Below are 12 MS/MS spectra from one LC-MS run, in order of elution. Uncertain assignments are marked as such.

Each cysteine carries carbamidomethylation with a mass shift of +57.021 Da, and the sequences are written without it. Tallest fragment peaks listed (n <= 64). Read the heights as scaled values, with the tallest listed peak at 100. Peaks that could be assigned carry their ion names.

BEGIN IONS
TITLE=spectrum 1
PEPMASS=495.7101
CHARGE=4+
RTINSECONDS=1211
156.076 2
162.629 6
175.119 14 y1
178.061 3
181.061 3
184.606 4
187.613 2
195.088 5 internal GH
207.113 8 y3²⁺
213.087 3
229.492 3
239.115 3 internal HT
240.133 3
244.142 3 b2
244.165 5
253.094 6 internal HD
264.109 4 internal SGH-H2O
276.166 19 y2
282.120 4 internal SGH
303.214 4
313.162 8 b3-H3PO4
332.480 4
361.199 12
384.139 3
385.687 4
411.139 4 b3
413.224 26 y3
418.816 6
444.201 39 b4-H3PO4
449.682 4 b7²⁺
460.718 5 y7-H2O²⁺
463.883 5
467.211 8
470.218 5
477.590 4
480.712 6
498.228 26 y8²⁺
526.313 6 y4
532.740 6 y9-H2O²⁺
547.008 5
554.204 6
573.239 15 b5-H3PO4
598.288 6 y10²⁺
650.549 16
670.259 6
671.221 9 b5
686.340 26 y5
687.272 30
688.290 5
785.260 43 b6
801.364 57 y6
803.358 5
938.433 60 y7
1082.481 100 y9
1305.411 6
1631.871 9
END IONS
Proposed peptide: SRS(ph)MENLSGHDCLHTR (good); or S(ph)RSMENLSGHDCLHTR (speculative)

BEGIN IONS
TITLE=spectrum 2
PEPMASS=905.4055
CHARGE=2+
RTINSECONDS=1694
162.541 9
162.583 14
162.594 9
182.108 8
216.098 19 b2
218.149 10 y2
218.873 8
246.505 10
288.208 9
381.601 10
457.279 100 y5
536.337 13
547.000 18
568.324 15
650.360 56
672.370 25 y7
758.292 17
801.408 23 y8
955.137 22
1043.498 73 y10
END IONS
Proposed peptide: SQSS(ph)PSLNQESQPAAAK (fair); or SQS(ph)SPSLNQESQPAAAK (speculative)

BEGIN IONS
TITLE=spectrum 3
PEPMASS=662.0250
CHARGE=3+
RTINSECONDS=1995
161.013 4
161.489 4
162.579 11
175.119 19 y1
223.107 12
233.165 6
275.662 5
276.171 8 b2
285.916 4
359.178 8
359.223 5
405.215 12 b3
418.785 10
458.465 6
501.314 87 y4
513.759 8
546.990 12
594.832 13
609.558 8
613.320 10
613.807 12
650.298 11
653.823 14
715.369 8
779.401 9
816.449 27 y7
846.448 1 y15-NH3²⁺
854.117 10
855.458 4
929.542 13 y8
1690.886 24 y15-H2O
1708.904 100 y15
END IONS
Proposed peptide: FKEINNAHTILSDPTKR (good)

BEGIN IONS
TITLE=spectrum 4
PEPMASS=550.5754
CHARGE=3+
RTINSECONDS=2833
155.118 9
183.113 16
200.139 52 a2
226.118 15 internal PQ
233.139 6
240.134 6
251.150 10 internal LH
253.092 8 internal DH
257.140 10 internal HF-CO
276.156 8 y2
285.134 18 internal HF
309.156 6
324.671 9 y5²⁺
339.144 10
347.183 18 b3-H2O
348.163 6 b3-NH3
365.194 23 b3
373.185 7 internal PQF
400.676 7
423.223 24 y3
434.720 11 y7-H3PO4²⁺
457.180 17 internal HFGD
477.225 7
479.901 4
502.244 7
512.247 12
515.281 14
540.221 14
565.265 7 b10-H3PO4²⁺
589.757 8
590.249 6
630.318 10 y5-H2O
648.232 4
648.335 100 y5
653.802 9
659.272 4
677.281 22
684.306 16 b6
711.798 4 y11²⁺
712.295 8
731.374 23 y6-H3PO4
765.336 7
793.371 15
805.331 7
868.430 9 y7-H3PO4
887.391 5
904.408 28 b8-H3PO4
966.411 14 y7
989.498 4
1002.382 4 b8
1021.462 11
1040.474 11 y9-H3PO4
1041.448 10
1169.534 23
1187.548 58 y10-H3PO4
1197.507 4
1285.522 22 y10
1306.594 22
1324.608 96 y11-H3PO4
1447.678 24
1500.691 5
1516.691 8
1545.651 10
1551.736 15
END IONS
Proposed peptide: NLHFGDHT(ph)PQFEK (firm)

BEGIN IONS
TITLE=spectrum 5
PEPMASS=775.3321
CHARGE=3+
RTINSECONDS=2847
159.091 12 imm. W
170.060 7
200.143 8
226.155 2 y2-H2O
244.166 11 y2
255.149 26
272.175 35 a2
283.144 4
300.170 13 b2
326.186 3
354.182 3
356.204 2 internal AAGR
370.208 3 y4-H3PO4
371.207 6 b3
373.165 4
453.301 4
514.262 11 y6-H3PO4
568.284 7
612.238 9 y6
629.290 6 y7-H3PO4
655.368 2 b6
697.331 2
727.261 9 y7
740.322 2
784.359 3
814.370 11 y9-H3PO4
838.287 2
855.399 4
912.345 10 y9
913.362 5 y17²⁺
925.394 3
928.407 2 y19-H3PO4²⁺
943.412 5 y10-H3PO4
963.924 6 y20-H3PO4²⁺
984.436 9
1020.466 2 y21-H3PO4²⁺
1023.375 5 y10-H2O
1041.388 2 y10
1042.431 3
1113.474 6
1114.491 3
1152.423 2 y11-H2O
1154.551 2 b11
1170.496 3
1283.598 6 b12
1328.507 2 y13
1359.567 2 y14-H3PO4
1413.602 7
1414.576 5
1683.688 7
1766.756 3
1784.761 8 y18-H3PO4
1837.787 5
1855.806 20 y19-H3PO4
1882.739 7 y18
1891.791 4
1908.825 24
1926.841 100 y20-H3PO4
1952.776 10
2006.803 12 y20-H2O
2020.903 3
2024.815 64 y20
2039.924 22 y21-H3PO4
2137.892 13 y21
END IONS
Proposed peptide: WLAAGRPDESAEEGQDGSGS(ph)PK (good); or WLAAGRPDESAEEGQDGS(ph)GSPK (speculative)

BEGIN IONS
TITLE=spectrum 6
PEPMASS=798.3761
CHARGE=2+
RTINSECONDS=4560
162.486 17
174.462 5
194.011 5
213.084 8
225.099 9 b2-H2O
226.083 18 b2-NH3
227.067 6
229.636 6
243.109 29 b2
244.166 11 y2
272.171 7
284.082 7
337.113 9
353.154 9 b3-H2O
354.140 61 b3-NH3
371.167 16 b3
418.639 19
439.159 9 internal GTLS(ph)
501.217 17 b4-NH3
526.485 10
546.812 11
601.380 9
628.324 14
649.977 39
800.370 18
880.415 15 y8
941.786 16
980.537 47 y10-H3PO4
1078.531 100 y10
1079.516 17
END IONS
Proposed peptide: QNQFPTGTLS(ph)PTPK (tentative); or QNQFPTGTLSPT(ph)PK (tentative)

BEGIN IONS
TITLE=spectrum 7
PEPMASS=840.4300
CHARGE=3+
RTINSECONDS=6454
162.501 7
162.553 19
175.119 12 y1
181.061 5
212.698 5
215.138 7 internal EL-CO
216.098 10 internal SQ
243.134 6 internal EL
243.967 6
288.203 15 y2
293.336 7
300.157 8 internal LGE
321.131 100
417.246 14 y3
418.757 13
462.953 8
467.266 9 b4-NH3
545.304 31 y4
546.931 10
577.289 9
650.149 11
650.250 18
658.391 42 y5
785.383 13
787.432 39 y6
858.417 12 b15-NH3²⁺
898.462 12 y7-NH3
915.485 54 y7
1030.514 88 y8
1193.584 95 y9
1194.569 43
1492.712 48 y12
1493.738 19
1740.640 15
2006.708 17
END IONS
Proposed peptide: QKQVSQSQLGELYDQELQELR (firm)

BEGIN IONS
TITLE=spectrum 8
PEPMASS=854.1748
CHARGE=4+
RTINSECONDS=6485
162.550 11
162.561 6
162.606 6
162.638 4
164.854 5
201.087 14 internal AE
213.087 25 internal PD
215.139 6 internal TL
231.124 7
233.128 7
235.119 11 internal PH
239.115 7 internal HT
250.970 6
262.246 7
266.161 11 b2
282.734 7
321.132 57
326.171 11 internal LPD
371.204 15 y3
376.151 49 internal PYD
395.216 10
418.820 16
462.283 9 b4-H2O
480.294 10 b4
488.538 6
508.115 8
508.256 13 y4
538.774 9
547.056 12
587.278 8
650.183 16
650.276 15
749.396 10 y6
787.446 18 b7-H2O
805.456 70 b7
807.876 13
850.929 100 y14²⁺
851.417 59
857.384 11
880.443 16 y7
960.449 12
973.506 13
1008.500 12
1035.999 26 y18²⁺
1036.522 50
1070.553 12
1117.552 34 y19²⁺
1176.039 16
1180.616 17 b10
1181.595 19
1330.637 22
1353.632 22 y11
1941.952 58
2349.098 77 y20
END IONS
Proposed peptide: KHTLPDLPYDYGALEPHICAEIMQLHHSK (good)

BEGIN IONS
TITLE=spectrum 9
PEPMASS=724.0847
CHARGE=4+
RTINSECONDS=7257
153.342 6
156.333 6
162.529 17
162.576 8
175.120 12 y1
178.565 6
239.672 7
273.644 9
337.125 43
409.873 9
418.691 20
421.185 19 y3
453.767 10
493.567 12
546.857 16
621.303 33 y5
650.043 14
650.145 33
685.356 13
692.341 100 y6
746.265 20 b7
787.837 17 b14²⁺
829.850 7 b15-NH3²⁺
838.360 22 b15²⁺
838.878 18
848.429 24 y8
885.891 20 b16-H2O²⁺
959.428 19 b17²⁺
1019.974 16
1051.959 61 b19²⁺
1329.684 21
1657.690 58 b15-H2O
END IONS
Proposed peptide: DSFSGHDPQHHTLDTLEQGVASLMDR (good)

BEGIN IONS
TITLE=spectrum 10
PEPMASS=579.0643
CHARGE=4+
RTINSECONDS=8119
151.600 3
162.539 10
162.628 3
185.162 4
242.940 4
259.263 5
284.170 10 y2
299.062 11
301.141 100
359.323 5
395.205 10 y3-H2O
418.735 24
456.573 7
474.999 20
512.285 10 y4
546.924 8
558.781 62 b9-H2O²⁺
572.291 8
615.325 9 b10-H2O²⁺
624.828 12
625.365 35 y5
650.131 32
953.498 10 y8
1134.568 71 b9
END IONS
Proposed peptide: EYHVHQLLNILNDVLVEHK (good)

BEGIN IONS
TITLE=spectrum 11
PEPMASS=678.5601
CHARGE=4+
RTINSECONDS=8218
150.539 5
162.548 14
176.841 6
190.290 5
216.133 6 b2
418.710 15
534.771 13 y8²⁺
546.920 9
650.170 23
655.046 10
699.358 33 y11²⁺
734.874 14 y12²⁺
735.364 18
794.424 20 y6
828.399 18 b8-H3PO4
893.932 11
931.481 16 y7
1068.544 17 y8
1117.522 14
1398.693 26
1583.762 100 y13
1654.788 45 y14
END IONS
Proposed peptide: SKS(ph)DSVLEMADATLDHHDMLFLR (tentative); or SKSDS(ph)VLEMADATLDHHDMLFLR (tentative); or S(ph)KSDSVLEMADATLDHHDMLFLR (speculative)

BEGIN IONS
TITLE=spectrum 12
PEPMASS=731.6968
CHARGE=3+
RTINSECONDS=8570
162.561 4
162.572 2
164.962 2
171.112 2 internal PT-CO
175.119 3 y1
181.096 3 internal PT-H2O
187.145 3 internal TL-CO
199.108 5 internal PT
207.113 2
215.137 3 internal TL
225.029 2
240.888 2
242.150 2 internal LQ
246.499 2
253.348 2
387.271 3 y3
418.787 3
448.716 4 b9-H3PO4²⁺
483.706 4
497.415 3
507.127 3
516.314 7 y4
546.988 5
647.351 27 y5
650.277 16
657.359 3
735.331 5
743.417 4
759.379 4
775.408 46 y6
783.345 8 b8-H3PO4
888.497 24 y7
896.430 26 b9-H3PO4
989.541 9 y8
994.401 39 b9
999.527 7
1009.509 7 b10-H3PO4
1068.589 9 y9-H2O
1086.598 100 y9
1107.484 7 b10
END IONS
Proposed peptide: SGS(ph)PTHYALLPTLQMEVLR (fair); or S(ph)GSPTHYALLPTLQMEVLR (speculative); or SGSPT(ph)HYALLPTLQMEVLR (speculative)

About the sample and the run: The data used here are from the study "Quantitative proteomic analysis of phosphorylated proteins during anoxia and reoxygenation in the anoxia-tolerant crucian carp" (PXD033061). Origin (species): Carassius carassius. The study asks how protein phosphorylation in the brain and liver of the anoxia-tolerant crucian carp changes during anoxia and reoxygenation. Fish were kept 5 days in normoxia, 5 days in anoxia, or 5 days in anoxia followed by 1 day of reoxygenation, and phosphopeptides were quantified label-free. This deposit holds only brain runs. Recorded for this sample: material: brain; extract: phosphopeptides (TiO2 enrichment). Proteins were cut into peptides with trypsin. Acquired on Q Exactive.